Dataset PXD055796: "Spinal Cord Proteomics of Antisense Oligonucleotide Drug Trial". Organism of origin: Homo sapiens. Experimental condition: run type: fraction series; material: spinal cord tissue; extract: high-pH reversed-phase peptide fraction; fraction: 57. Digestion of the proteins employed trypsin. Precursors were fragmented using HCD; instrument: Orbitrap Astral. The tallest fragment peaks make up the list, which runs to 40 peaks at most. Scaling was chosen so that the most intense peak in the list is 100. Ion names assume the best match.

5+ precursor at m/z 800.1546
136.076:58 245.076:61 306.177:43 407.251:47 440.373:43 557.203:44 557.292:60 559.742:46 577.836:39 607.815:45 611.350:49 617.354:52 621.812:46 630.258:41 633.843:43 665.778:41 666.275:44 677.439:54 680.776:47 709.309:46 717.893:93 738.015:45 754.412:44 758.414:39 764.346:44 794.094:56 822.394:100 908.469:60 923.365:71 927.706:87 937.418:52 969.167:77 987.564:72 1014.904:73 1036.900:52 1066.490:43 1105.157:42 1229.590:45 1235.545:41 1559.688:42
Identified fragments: 611.35 y2, 306.18 y2^2, 758.41 y3, 1235.55 y19^2, 709.31 b3, 822.39 b4, 937.42 b5, 136.08 Imm-Y
Peptide: (tmtpro)-C(cam)EDIDEC(cam)STIPGIC(cam)EGGEC(cam)TNTVSSYFC(cam)K(tmtpro) (60%)